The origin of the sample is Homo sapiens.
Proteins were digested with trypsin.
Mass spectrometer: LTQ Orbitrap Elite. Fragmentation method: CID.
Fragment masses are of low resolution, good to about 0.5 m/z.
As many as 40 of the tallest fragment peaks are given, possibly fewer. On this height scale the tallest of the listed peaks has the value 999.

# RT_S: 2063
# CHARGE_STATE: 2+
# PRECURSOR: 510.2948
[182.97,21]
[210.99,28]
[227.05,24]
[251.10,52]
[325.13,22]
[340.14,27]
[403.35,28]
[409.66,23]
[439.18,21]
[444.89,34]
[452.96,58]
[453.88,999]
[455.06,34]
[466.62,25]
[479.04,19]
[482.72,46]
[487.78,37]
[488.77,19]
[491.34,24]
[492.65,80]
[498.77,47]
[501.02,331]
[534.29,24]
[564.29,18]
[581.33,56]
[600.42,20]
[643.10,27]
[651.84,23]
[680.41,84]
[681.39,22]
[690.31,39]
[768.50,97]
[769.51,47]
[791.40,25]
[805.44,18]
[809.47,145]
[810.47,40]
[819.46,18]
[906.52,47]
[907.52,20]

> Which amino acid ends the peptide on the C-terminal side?
K = lysine.

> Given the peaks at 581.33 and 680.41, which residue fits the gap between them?
The match is valine (V): gap 99.08, residue mass 99.07.

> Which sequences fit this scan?
LPEVQQATK[Label:13C(6)]
Match confidence: secure

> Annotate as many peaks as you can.
453.88 -> y8++ | 501.02 -> prec-H2O++ | 809.47 -> y7 | 680.41 -> y6 | 581.33 -> y5 | 906.52 -> y8 | 810.47 -> y7 isotope | 340.14 -> b3 | 791.40 -> y7-H2O | 325.13 -> y3 | 681.39 -> y6 isotope | 439.18 -> b4 | 907.52 -> y8 isotope | 564.29 -> y5-NH3

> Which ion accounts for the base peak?
m/z 453.88 is y8++: the last 8 residues (PEVQQATK), charge 2+.